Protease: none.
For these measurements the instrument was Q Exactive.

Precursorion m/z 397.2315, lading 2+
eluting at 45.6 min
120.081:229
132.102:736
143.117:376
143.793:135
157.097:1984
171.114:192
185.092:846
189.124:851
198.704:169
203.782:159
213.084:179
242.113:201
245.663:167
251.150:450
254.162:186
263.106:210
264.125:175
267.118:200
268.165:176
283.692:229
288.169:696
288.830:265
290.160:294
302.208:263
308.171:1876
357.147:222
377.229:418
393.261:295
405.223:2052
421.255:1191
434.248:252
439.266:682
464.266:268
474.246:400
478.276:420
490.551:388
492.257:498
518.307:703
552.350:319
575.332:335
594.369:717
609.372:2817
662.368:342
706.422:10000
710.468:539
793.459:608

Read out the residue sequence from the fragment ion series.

The precursor, m/z 397.2315 with charge state 2+, has neutral mass 792.448 Da.

Starting from water plus a proton (19.018), the y series reads from the C-terminus:
y1 132.102: +113.084 = L/I
y2 189.124: +57.022 = G
y3 302.208: +113.084 = L/I
y4 439.266: +137.058 = H
y5 552.350: +113.084 = L/I
y6 609.372: +57.022 = G
y7 706.422: +97.050 = P
Subtract the last y ion from the whole peptide (MH+): 87.03 = S

Here is the b series, read from the N-terminus and starting from a proton (1.007):
b2 185.092: +184.085 = possibly P + S
b3 242.113: +57.021 = G
b5 492.257: +250.144 = possibly H + L/I
b7 662.368: +170.111 = possibly A + V, or G + L/I
Between the last b ion and the whole peptide (MH+ - H2O): 113.08 = L/I

Spectrum assigned to SPGLHIGL (calc. 792.449 Da). The steps do not tell L from I, so the letters chosen there are not shown by the ladders.

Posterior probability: 0.99
Peak annotations: {"132.102": "y1", "189.124": "y2", "302.208": "y3", "439.266": "y4", "552.350": "y5", "609.372": "y6", "706.422": "y7", "185.092": "b2", "242.113": "b3", "492.257": "b5", "662.368": "b7", "171.114": "y2-H2O", "421.255": "y4-H2O", "474.246": "b5-H2O", "157.097": "a2", "793.459": "precursor", "251.150": "internal LH", "268.165": "internal PGL", "308.171": "internal GLH", "405.223": "internal PGLH", "518.307": "internal PGLHI", "575.332": "internal PGLHIG"}